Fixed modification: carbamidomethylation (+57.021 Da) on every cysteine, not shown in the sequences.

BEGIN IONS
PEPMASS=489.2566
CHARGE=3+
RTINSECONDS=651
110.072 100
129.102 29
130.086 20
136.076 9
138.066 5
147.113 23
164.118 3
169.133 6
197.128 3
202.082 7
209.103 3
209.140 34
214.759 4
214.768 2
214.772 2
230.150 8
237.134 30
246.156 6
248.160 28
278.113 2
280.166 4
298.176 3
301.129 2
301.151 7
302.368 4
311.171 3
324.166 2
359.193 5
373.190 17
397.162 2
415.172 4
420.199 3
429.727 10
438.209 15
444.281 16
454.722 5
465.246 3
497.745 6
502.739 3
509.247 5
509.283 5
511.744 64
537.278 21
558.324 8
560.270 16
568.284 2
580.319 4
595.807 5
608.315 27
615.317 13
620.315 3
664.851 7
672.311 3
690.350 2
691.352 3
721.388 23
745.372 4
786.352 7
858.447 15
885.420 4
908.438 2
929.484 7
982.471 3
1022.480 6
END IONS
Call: HVSNVAHYNPVTK - almost certain, 99%
Molecular formula: C65H100N20O19
Precursor error: +0.4 ppm
Source protein: Large ribosomal subunit protein uL24 (rplX, Q5ZYN2)
Location: 65-77
Organism: Legionella pneumophila
Measured neutral mass: 1464.748 Da
Specificity: one end was not made by the enzyme
Fragment assignments: 110.072 is immonium H, 511.744 is b9++, 209.140 is a2, 237.134 is b2, 129.102 is y1-H2O, 248.160 is y2, 608.315 is b6, 721.388 is y6, 147.113 is y1, 537.278 is b5, 130.086 is y1-NH3, 373.190 is b7++, 444.281 is y4, 560.270 is b10++, 858.447 is y7, 438.209 is b4, 615.317 is y11++, 429.727 is y7++, 136.076 is immonium Y, 558.324 is y5, 230.150 is y2-H2O, 664.851 is y12++, 202.082 is internal SN, 929.484 is y8, 301.151 is internal VSN, 169.133 is internal PV-CO, 1022.480 is b9, 454.722 is b8++, 509.283 is a5, 580.319 is a6, 745.372 is b7, 415.172 is internal HYN, 280.166 is internal PVT-H2O, 502.739 is b9-H2O++, 311.171 is internal NPV, 298.176 is internal PVT, 197.128 is internal PV, 465.246 is y8++, 209.103 is internal AH, 420.199 is b4-H2O, 324.166 is b3, 301.129 is internal HY, 278.113 is internal YN, 908.438 is b8

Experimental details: In terms of species, the sample is from Legionella pneumophila. The study asks how transmembrane-domain effectors of Legionella pneumophila are secreted by the type IVb (Dot/Icm) secretion system. Bacterial crude membranes were separated on a sucrose density gradient into 12 fractions, and fractions were analysed by in-gel digestion and LC-MS/MS to profile effector localisation. Some inner membrane samples were urea-extracted before analysis. The digesting enzyme was trypsin. Instrument: Q Exactive (fragmentation by HCD).